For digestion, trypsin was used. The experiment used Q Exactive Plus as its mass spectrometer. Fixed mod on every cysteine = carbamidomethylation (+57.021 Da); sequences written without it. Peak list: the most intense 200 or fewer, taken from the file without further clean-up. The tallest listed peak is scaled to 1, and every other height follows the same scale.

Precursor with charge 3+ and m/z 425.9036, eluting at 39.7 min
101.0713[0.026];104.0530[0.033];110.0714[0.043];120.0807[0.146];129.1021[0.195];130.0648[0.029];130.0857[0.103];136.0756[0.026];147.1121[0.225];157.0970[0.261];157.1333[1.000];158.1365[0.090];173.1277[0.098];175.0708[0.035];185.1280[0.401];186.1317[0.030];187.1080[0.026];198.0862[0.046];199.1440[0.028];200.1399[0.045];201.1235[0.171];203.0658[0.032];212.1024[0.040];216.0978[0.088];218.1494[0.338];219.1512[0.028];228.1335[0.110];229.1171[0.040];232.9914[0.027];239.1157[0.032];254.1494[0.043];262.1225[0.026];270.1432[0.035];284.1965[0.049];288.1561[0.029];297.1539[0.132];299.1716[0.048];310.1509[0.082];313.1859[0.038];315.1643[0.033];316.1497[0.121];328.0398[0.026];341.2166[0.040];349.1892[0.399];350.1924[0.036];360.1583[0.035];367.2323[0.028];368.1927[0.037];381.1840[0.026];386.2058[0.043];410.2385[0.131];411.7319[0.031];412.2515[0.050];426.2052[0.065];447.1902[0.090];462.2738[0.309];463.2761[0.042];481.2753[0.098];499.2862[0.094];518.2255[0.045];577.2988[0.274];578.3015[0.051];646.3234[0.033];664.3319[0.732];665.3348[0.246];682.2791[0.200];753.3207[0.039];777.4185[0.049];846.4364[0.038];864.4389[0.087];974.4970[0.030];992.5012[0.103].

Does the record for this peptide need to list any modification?
None.

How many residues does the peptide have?
13 residues in total.

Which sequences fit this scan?
AIVGASLSDIMAK (confident, 99%)

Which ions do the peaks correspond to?
104.05 -> immonium M, 129.10 -> y1-H2O, 130.09 -> y1-NH3, 147.11 -> y1, 157.10 -> internal VG, 157.13 -> a2, 158.14 -> a2 isotope, 175.07 -> internal SD-CO, 185.13 -> b2, 186.13 -> b2 isotope, 198.09 -> internal GAS-H2O, 200.14 -> y2-H2O, 201.12 -> y2-NH3, 203.07 -> internal SD, 216.10 -> internal GAS, 218.15 -> y2, 219.15 -> y2 isotope, 228.13 -> internal VGA, 229.12 -> internal DI, 270.14 -> internal SLS-H2O, 284.20 -> b3, 288.16 -> internal SLS, 315.16 -> internal VGAS, 316.15 -> internal LSD, 341.22 -> b4, 349.19 -> y3, 350.19 -> y3 isotope, 360.16 -> internal DIM, 412.25 -> b5, 447.19 -> internal SDIM, 462.27 -> y4, 463.28 -> y4 isotope, 481.28 -> b6-H2O, 499.29 -> b6, 577.30 -> y5, 578.30 -> y5 isotope, 646.32 -> y6-H2O, 664.33 -> y6, 665.33 -> y6 isotope, 777.42 -> y7, 846.44 -> y8-H2O, 864.44 -> y8, 974.50 -> y10-H2O, 992.50 -> y10

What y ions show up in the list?
y1, y2, y3, y4, y5, y6, y7, y8 and y10.